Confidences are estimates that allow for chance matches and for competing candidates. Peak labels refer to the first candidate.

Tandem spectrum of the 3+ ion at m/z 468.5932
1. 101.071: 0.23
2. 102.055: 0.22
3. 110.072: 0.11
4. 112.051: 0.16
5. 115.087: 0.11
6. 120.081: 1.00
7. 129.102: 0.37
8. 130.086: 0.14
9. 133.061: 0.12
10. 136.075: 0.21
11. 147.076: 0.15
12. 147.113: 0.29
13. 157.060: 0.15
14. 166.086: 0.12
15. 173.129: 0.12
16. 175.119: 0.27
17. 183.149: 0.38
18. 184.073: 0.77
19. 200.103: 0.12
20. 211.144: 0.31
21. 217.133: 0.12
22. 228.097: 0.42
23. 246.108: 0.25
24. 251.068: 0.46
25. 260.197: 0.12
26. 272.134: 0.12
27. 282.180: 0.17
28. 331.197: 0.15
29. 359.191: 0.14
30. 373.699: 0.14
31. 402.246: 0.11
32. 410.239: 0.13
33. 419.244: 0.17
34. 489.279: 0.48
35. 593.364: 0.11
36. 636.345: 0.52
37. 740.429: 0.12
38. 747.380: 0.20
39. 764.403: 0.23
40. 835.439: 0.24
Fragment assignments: 175.119 (y1+) | 402.246 (y3+) | 489.279 (y4+) | 636.345 (y5+) | 764.403 (y6+) | 835.439 (y7+) | 246.108 (b3+) | 359.191 (b4+) | 272.134 (y2-NH3+) | 747.380 (y6-NH3+) | 373.699 (y6-H2O++) | 157.060 (b2-H2O+) | 228.097 (b3-H2O+) | 147.076 (a2+) | 331.197 (a4+) | 183.149 (internal IP-CO) | 200.103 (internal AQ) | 211.144 (internal IP) | 282.180 (internal AIP) | 410.239 (internal PLAQ) | 101.071 (imm(Q)) | 120.081 (imm(F))
Rank 1: SSAIPLAQFSLNR, near certain
Modified residues: none
Chemical formula: C62H102N18O19
Bonds covered: 8 of 12
Taxon: Chlorella vulgaris
Measured neutral mass: 1402.758 Da

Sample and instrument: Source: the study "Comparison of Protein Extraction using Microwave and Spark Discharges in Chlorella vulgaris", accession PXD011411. The specimen is from Chlorella vulgaris. Pellets bead-homogenised in TRIS/NaCl/TCEP buffer with CHAPS rinse; acetone precipitation, TCEP reduction, iodoacetamide alkylation, trypsin digestion, C18 stage-tip desalting; nano-LC reversed-phase C18 245 min gradient on Q Exactive, DDA Top10 HCD, label-free. Experimental condition: material: whole cells; treatment: spark discharge; extract: pellet; time: directly processed. Digestion protease: trypsin. Which instrument and fragmentation? Q Exactive and HCD.